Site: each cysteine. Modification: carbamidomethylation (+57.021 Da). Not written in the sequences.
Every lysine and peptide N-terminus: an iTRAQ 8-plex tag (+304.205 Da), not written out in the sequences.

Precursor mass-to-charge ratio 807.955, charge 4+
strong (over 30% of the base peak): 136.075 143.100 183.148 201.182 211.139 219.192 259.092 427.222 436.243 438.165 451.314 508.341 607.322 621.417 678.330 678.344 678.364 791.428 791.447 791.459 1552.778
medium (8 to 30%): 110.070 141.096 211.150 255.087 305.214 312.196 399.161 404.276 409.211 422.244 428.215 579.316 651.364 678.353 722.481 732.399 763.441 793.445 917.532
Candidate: MGNALPLTDMPLGTAIHNIEITLGK
Estimated confidence: 90%
Competing matches: none
Modifications: only the fixed ones | Bonds covered: 7 of 24 | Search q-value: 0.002 | Source protein: Large ribosomal subunit protein uL2c (rpl2, A0A191UJD3) | Neutral mass: 3227.791 Da
Annotated peaks: 451.314 = y1, 508.341 = y2, 621.417 = y3, 722.481 = y4, 607.322 = b3, 678.353 = b4, 791.447 = b5, 579.316 = a3, 763.441 = a5, 427.222 = int(PLTD), 110.070 = immonium H, 305.214 = whole tag

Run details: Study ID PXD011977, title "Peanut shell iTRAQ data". In terms of species, the sample is from Arachis hypogaea. The sample: run type: fraction series; material: shell; extract: high-pH reversed-phase peptide fraction; itraq channels: mixed treatment conditions. The protease used was trypsin. Measured on TripleTOF 5600.